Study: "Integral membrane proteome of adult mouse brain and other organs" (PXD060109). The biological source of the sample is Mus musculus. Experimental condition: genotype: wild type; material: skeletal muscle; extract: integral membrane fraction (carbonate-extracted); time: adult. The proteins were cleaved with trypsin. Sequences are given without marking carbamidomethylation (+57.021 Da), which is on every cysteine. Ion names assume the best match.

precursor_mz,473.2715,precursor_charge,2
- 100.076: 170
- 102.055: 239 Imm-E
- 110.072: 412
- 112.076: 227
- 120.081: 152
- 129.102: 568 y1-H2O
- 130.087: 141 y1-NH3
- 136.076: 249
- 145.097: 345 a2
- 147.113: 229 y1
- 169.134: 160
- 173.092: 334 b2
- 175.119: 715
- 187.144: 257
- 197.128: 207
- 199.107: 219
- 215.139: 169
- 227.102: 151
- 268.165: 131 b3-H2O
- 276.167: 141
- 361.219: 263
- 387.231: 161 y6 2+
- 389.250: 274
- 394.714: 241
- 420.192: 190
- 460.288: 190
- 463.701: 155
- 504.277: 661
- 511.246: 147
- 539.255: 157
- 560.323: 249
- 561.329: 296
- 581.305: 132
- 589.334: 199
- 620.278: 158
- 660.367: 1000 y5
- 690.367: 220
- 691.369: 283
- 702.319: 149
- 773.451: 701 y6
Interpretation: TALEREVK [90%]
Formula: C40H72N12O14
Bond coverage: 3 of 7
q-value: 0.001
Protein match: Coiled-coil domain containing 170 (Ccdc170, D3YXL0)